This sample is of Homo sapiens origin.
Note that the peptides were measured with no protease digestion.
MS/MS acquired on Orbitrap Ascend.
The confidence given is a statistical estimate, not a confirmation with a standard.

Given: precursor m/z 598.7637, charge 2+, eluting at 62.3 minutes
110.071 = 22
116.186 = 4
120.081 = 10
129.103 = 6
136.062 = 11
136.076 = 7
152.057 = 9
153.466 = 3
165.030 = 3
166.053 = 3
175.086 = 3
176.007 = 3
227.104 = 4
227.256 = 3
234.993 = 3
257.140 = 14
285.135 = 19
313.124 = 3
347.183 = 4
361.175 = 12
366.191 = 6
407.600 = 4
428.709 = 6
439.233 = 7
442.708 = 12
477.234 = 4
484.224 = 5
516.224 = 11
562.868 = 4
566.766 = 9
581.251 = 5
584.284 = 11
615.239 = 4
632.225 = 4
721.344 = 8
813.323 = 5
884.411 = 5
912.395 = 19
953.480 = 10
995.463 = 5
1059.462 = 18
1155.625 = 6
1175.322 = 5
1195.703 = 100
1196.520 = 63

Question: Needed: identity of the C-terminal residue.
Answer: It is phenylalanine (F).

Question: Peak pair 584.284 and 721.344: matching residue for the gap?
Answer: gap=137.060; residue=histidine (H); residue mass=137.059

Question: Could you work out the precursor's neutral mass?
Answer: 1195.513 Da, i.e. (m/z − 1.00728) × 2.

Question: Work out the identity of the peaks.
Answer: 313.12 (y2) | 813.32 (y6) | 912.40 (y7) | 1059.46 (y8) | 285.14 (b2) | 584.28 (b5) | 721.34 (b6) | 361.18 (b6^2+) | 884.41 (b7) | 442.71 (b7^2+) | 516.22 (b8^2+) | 995.46 (y8-CH4SO) | 366.19 (b3-H2O) | 257.14 (a2) | 566.77 (parent-CH4SO^2+) | 1196.52 (parent) | 110.07 (imm H) | 120.08 (imm F) | 136.08 (imm Y)

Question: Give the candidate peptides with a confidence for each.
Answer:
1. HFVAEHYM[Oxidation]F [almost certain]

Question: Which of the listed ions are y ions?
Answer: y2, y6, y7 and y8.

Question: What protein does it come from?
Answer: Sphingolipid delta(4)-desaturase/C4-monooxygenase DES2 (DEGS2, Q6QHC5), residues 228 to 236.

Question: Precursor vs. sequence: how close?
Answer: The calculated m/z equals 598.7633; accordingly, the error equals +0.7 ppm.

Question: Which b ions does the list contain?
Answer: b2, b5, b6, b7 and b8.